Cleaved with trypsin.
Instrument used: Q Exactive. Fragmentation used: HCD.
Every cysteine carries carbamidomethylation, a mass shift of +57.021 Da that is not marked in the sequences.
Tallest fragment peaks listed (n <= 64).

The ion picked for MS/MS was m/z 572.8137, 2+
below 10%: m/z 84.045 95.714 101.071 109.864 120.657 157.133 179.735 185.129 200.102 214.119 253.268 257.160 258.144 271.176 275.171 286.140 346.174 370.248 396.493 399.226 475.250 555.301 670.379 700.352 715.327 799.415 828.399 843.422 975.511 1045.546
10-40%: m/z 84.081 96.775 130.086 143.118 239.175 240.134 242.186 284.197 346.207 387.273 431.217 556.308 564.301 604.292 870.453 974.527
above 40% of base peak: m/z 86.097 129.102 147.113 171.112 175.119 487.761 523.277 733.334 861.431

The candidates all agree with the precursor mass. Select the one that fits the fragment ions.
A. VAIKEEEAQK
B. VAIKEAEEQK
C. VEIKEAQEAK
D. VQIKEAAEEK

The answer is A.

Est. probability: 99%
Peak assignments:
y1 147.113
y2 275.171
y3 346.207
y4 475.250
y5 604.292
y6 733.334
y7 861.431
y7++ 431.217
y8++ 487.761
y9 1045.546
y9++ 523.277
b2 171.112
b3 284.197
b6 670.379
b7 799.415
b8 870.453
y1-H2O 129.102
y1-NH3 130.086
y2-H2O 257.160
y2-NH3 258.144
y6-H2O 715.327
y7-H2O 843.422
a2 143.118
precursor-NH3++ 564.301
internal AI-CO 157.133
internal AI 185.129
internal AQ 200.102
internal IK 242.186
imm E-H2O 84.045
imm K-NH3 84.081
imm L/I 86.097
imm Q 101.071